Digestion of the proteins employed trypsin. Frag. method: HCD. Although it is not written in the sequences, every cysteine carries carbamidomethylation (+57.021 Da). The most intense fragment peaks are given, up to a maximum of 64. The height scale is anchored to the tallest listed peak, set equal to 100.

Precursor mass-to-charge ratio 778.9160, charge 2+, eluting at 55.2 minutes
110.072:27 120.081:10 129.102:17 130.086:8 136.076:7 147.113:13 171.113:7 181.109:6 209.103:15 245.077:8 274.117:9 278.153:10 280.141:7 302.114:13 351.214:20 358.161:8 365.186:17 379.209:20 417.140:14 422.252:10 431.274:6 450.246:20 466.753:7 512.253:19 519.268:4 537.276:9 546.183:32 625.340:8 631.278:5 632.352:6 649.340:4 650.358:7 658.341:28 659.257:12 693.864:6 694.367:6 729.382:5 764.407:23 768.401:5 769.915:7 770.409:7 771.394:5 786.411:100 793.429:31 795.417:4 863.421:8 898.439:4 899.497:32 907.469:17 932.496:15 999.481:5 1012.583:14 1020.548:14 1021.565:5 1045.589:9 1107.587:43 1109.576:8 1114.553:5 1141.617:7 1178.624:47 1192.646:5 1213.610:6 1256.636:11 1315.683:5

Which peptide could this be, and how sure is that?
VAAHASLNPALFSMK
Est. probability: 0.99
Also possible: -

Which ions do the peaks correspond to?
y11 (1178.624) | y10 (1107.587) | y7 (793.429) | y12++ (658.341) | H immonium (110.072) | b8 (764.407) | b4 (379.209) | a4 (351.214) | b5 (450.246) | y4 (512.253) | y8 (907.469) | y1-H2O (129.102) | y3 (365.186) | b10 (932.496) | int(AH) (209.103) | y9 (1020.548) | y1 (147.113) | a5 (422.252) | F immonium (120.081) | y2 (278.153) | b11 (1045.589) | b6 (537.276) | y1-NH3 (130.086) | y5 (625.340) | b2 (171.113) | precursor-NH3++ (770.409) | int(AAH) (280.141) | b7 (650.358) | b10++ (466.753) | precursor-H2O++ (769.915) | y13++ 13C (694.367) | y13++ (693.864) | b7-H2O (632.352) | int(AH-CO) (181.109) | y14++ (729.382) | b12 (1192.646) | y12 (1315.683) | b6-H2O (519.268) | y12-H2O++ (649.340)

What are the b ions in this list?
b2, b4, b5, b6, b7, b8, b10, b11 and b12.

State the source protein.
Bromodomain adjacent to zinc finger domain protein 2A (BAZ2A, Q9UIF9), residues 1158 to 1172.